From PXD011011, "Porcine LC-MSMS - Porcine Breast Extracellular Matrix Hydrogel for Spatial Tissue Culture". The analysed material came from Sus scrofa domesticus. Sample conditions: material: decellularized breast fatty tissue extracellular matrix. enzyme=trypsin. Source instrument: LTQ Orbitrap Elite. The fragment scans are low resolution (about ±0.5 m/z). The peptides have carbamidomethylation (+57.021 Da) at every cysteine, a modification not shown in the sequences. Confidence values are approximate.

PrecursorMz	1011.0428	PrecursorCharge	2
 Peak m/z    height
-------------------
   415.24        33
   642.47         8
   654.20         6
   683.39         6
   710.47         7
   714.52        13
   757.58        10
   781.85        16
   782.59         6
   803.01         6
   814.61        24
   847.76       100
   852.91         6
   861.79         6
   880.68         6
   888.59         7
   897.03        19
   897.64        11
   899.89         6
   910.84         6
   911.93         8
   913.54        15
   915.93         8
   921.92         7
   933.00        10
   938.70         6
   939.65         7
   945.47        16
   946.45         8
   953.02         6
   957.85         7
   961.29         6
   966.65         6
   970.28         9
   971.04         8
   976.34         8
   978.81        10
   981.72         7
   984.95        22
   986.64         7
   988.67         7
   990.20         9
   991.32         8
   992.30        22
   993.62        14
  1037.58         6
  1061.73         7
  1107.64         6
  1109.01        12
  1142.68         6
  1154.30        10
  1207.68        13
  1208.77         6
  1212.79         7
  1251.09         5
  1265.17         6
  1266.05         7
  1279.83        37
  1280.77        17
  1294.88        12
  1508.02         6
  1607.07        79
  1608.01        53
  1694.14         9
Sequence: DIVPGDIVEVAVGDKVPADI (prob. 75%); alternatively DIVPGDIVEVAVGDKVPADL (prob. 20%)
These differ only by I and L, which have the same mass.
Ions assigned, assuming the first: y_4 (415.24) | y_6 (642.47) | y_7 (757.58) | y_8 (814.61) | y_9 (913.54) | y_10 (984.95) | y_12 (1212.79) | y_17 (1694.14) | y_17++ (847.76) | y_18++ (897.03) | b_7 (710.47) | b_9 (938.70) | b_10 (1037.58) | b_12 (1207.68) | b_15 (1508.02) | b_16 (1607.07) | y_10-H2O (966.65) | y_13-NH3 (1294.88) | a_9 (910.84) | b_12 iso1 (1208.77) | b_16 iso1 (1608.01)